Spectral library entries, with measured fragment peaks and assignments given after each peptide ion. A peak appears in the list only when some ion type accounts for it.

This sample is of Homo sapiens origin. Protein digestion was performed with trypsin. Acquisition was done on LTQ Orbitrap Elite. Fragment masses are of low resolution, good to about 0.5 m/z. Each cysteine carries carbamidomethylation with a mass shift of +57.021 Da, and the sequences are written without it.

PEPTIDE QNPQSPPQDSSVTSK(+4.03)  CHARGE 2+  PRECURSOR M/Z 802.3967
323.1 18 b3-NH3
339.1 24 y3
450.1 22 b4-H2O
451.1 39 b4-NH3
452.2 11 b4-NH3 iso1
468.2 17 b4
537.2 59 b5-H2O
538.2 220 b5-NH3
539.1 53 b5-NH3 iso1
555.2 86 b5
612.3 55 y6
613.3 20 y6 iso1
681.5 999 y13^2
727.3 32 y7
738.3 37 y14^2
793.6 924 precursor-H2O^2
952.4 37 y9
953.5 19 y9 iso1
974.4 23 b9-H2O
975.4 26 b9-NH3
1031.4 32 y10-H2O
1049.5 785 y10
1050.5 411 y10 iso1
1136.5 153 y11
1137.5 62 y11 iso1
1361.6 125 y13
1362.6 122 y13 iso1
ID confidence: high, 99%

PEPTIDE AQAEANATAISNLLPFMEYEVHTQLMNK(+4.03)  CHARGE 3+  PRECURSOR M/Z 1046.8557
396.2 20 y3
471.2 49 b5
568.3 63 b6-NH3
639.3 54 b7-NH3
738.6 45 y6
740.3 54 b8-NH3
757.5 59 b8
810.4 44 b9-H2O
811.4 81 b9-NH3
875.5 83 y7
886.4 612 y14^2
924.5 68 b10-NH3
941.4 88 b10
942.8 273 y15^2
1028.5 191 b11
1100.0 999 y18^2
1103.8 74 y9
1192.0 629 y20^2 or b22-H2O^2
1241.9 181 y21^2
1278.1 386 y22^2
1325.9 103 y23-H2O^2
1368.7 73 b14
1435.1 250 y25^2
1770.9 220 y14
1771.9 165 y14 iso1
1883.8 22 y15
ID confidence: high, 99%

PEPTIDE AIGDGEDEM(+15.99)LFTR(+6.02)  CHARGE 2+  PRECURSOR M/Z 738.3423
242.2 22 b3
282.1 168 y2
357.3 70 b4
412.2 44 y3-NH3
429.2 327 y3
430.1 60 y3 iso1
542.3 235 y4
637.4 259 y11-H2O^2
646.4 999 y11^2
689.3 269 y5
729.4 322 precursor-H2O^2
818.4 223 y6
933.4 565 y7
934.5 421 y7 iso1
1029.4 68 b10-H2O
1062.5 90 y8
1063.6 59 y8 iso1
1119.5 266 y9
1120.4 122 y9 iso1
1194.5 77 b11
1195.5 55 b11 iso1
1234.5 80 y10
1273.4 69 y11-H2O
1291.5 388 y11
1292.5 209 y11 iso1
1295.5 29 b12
ID confidence: high, 99%

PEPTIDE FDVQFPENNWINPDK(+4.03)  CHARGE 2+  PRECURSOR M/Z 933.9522
362.1 35 b3
363.1 92 y3
477.2 92 y4
490.1 83 b4
609.3 44 a5
637.3 228 b5
638.3 65 b5 iso1
753.4 74 y12^2
776.4 65 y6
803.3 101 y13^2
890.4 77 y7
977.5 22 b8
1213.6 55 y10-NH3
1230.6 999 y10
1231.6 526 y10 iso1
1360.5 65 y11-NH3
1377.7 221 y11
1378.7 142 y11 iso1
1390.7 61 b11
1504.6 67 b12
1505.6 82 y12
1506.8 36 y12 iso1
ID confidence: high, 99%

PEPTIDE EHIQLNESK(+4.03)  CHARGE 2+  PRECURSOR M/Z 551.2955
238.0 35 y2
249.0 66 b2-H2O
267.0 30 b2
362.1 38 b3-H2O
380.1 33 b3
381.1 11 b3 iso1
481.3 42 y4
486.9 46 y8^2
490.2 44 b4-H2O
542.4 999 precursor-H2O^2
594.3 52 y5
595.4 11 y5 iso1
722.4 93 y6
723.4 26 y6 iso1
835.5 94 y7
846.4 28 b7-H2O
ID confidence: high, 99%